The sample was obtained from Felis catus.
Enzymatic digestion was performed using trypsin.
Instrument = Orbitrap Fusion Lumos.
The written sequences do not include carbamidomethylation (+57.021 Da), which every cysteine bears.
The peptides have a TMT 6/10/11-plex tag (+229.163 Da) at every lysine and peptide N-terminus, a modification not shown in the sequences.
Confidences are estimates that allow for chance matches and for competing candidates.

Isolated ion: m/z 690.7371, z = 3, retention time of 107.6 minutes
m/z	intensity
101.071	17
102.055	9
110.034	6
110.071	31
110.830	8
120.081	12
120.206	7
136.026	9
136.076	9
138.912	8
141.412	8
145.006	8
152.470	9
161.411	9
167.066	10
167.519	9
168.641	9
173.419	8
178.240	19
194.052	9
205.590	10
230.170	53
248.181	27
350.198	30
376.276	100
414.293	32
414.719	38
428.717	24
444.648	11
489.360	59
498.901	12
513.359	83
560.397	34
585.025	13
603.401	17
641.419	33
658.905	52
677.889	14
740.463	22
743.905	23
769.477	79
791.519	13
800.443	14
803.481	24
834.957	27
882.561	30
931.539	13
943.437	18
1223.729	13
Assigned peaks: 101.071 (imm. Q), 102.055 (imm. E), 230.170 (cleaved tag), 376.276 (y1), 414.293 (b2), 489.360 (y2), 513.359 (b3), 560.397 (y3), 641.419 (b4), 769.477 (b5), 803.481 (y5), 882.561 (b6), 931.539 (y6)
Rank 1: ALVQQLQEQNEALK (0.99)
Elemental formula: C85[13C]8H158N22[15N]2O28
Calculated mass: 2069.1886 Da
Share of listed intensity explained: 50%
Protein match: FYVE and coiled-coil domain containing 1 (FYCO1, A0ABI7Z9W9)
Residues: 794-807
Species: Felis catus
Stretches of unproven order: A1-L2, Q7-E8, N10-E11